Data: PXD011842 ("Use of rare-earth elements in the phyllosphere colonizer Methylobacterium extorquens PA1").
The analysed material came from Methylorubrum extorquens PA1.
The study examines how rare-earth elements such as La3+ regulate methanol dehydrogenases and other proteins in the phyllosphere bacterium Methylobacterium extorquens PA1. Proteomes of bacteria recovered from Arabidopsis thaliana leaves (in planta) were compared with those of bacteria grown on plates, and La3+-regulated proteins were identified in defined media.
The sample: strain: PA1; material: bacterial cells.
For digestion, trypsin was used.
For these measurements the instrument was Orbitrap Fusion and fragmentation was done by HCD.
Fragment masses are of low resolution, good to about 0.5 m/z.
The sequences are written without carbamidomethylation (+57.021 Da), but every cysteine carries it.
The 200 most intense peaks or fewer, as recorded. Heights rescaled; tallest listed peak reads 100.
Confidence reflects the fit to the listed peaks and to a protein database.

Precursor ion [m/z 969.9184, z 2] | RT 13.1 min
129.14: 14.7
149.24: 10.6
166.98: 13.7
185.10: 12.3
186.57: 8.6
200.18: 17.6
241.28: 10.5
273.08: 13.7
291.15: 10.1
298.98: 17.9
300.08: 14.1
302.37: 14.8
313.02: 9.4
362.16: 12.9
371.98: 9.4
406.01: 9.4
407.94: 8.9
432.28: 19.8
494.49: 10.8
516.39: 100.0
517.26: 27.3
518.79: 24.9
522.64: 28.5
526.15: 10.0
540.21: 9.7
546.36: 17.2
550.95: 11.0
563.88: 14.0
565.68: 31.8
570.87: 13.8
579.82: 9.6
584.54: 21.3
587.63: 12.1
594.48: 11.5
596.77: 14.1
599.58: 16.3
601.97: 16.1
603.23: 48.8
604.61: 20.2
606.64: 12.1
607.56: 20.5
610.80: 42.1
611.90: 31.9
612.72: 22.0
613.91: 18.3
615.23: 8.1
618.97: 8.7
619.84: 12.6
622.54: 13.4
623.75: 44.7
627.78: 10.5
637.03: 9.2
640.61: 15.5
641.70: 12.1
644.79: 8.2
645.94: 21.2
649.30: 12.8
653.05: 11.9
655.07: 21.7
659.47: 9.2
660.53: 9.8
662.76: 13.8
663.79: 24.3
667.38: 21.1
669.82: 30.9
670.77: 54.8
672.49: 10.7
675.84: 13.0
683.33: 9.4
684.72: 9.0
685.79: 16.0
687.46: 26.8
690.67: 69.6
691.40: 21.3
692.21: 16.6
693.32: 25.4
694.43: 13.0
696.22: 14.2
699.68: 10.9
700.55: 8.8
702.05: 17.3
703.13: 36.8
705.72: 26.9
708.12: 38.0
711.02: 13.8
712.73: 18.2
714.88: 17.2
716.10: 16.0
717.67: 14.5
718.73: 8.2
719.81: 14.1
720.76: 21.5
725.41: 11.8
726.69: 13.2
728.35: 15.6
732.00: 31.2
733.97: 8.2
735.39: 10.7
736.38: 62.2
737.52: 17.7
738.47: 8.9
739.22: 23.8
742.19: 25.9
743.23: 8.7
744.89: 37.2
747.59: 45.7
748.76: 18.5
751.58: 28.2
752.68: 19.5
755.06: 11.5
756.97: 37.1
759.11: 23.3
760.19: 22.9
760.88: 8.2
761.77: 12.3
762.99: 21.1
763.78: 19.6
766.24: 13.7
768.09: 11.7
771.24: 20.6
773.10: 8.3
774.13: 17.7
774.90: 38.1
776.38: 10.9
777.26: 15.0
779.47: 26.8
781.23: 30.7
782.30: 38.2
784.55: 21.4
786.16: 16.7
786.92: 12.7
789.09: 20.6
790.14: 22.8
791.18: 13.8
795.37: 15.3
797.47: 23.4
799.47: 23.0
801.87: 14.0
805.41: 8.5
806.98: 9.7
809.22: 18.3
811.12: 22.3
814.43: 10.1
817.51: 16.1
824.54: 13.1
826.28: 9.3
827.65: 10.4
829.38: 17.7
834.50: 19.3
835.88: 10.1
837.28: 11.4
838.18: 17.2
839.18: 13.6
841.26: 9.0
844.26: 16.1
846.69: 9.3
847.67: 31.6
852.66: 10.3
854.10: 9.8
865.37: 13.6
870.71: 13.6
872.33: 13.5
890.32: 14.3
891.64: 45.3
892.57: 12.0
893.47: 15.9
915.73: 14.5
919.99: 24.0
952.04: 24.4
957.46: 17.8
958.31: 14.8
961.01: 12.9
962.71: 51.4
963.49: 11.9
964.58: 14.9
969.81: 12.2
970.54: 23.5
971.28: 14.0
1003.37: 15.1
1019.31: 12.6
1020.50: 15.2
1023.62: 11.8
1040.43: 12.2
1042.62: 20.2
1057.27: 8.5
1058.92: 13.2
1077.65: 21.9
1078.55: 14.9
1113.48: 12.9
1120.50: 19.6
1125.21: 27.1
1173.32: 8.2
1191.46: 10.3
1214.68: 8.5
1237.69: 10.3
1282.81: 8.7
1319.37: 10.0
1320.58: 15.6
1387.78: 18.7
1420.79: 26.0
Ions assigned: 516.39 -> y6 | 690.67 -> y8 | 747.59 -> y9 | 891.64 -> y11 | 962.71 -> y12 | 1077.65 -> y13 | 1420.79 -> y17 | 847.67 -> y20++ | 432.28 -> b5 | 659.47 -> b8-H2O | 603.23 -> y7 or b7-NH3 | 660.53 -> b8-NH3 or y16++ | 834.50 -> y10 or a10 | 517.26 -> y6 iso1 | 748.76 -> y9 iso1 | 892.57 -> y11 iso1 | 1078.55 -> y13 iso1
Suggested sequence: SGTAN[+0.9840]STGANDAGSGSSPGASGK
Assignment confidence: 85%
Other contenders: SGTANSTGAN[+0.9840]DAGSGSSPGASGK 10%
Modified residues: deamidation on N5 | Molecular formula: C73H119N25O37 | Matched intensity: 16% | Backbone bonds with an ion: 9 of 22 | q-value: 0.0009 | Order taken from the database: S1-T3, A4-N5, T7-N10, G13-S14, P18-K23